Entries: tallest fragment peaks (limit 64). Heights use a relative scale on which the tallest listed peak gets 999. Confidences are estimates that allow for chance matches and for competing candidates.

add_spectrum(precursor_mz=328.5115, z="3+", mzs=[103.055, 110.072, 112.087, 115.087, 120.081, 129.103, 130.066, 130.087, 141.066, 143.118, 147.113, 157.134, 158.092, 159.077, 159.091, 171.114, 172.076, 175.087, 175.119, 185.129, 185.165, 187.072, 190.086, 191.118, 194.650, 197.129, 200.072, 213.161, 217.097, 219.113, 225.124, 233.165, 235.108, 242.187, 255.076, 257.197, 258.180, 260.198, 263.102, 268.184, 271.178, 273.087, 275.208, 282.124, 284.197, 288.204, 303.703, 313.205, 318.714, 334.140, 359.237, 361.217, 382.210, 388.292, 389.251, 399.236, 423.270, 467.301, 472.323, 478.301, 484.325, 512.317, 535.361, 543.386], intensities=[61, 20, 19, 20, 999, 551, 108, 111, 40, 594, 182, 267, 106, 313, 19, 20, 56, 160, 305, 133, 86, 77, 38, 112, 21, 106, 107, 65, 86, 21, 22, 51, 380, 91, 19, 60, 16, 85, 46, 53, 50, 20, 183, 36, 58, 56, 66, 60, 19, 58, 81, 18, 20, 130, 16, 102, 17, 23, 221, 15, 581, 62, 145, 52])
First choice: DFDAFIKK
Probability: 0.99
Mods: none | Formula: C47H70N10O13 | Monoisotopic mass: 982.5124 Da | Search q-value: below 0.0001 | Residues whose order the peaks leave open: D1-F2
Peak identities: 120.081 = Imm-F; 129.103 = y1-18; 130.087 = y1-17; 147.113 = y1; 194.650 = y3^2; 235.108 = a2; 257.197 = y2-18; 258.180 = y2-17; 263.102 = b2; 268.184 = y4^2; 275.208 = y2; 303.703 = y5^2; 334.140 = internal FDA; 361.217 = y6^2; 388.292 = y3; 535.361 = y4

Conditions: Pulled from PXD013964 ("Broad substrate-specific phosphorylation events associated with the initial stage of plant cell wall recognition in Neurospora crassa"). Sample species: Neurospora crassa. Recorded for this sample: strain: FGSC 2489; genotype: wild type; medium: Vogel's salts, pre-grown on 2% sucrose; treatment: D-galacturonic acid + L-rhamnose; dose: 1 mM each; time: 2 minute. Proteins were digested with trypsin. MS used: Q Exactive.